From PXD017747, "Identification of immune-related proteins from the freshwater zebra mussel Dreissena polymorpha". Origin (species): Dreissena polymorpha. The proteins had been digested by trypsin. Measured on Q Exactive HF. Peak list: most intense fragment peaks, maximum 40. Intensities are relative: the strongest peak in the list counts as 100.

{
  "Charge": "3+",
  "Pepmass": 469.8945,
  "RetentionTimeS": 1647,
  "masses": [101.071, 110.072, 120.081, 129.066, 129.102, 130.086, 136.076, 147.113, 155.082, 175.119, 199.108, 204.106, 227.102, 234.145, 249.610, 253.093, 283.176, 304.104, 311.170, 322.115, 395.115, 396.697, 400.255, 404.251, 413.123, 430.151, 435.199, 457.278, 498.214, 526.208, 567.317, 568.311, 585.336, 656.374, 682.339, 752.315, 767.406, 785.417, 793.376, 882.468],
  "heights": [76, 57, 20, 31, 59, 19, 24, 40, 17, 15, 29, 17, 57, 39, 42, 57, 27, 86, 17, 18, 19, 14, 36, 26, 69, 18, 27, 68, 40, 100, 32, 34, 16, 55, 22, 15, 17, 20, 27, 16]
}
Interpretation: HDC[+57.0215]IPEAQGPGVK [confident]
PTMs: carbamidomethylation on C3
Formula: C59H94N18O20S
Calculated mass: 1406.6612 Da
Precursor error: +0.3 ppm
Matched intensity: 65%
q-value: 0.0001
Protein match: Maltase (DPMN_083432, A0A9D3Y8W0)
Location: 1020-1032
Organism: Dreissena polymorpha
Order not shown by the fragments: H1-D2, P10-V12
Peak annotations: Q immonium (101.07), H immonium (110.07), y1-H2O (129.10), y1-NH3 (130.09), y1 (147.11), int GP (155.08), int PE-CO (199.11), int PE (227.10), b2 (253.09), int GPGV (311.17), b3-H2O (395.12), y4 (400.26), b3 (413.12), y5 (457.28), a4 (498.21), b4 (526.21), y6-NH3 (568.31), y6 (585.34), y7 (656.37), y8-H2O (767.41), y8 (785.42), y9 (882.47)